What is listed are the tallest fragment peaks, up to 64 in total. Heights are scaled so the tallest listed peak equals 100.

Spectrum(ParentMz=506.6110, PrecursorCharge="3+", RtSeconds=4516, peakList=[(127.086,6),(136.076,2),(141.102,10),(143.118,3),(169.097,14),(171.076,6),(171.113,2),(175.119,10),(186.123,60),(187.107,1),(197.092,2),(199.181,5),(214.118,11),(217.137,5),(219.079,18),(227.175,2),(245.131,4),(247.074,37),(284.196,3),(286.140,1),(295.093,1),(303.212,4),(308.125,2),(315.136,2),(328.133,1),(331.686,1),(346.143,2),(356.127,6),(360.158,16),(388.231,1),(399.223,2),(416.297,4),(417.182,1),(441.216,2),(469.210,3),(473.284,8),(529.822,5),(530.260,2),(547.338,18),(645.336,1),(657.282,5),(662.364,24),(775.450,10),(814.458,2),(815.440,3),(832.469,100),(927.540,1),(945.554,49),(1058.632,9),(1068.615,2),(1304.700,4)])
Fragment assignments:
- y1, 175.12
- y2, 303.21
- y3, 416.30
- y4, 547.34
- y5, 662.36
- y5++, 331.69
- y6, 775.45
- y6++, 388.23
- y7, 832.47
- y8, 945.55
- y8++, 473.28
- y9, 1058.63
- y9++, 529.82
- y11, 1304.70
- b2, 214.12
- y5-NH3, 645.34
- y7-H2O, 814.46
- y7-NH3, 815.44
- y8-H2O, 927.54
- b2-NH3, 197.09
- a2, 186.12
- int. LG-CO, 143.12
- int. LG, 171.11
- int. LL-CO, 199.18
- int. ML-CO, 217.14
- int. DM-CO, 219.08
- int. LL, 227.18
- int. ML, 245.13
- int. DM, 247.07
- int. LLG, 284.20
- int. GLD, 286.14
- int. VDM, 346.14
- int. DML, 360.16
- int. LGLD, 399.22
- int. GLDM, 417.18
Proposed peptide: NVDMLLGLDMLKR
Estimated probability: 99%
Monoisotopic mass: 1516.8106 Da
Intensity explained: 87%
Bonds covered: 10 of 12
From protein: DNA damage-inducible protein 1 (SMACR_01698, A0A8S8ZYK0)
Protein positions: 287-299
Taxon: Sordaria macrospora
Neutral mass: 1516.811 Da
Residues the ladder does not order: N1-V2, D3-M4

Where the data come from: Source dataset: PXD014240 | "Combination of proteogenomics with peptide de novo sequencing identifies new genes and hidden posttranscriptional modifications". The specimen is from Sordaria macrospora. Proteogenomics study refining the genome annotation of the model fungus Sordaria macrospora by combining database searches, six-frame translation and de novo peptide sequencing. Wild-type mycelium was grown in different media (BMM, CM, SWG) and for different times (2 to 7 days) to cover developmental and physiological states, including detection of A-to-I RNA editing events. Digested with trypsin.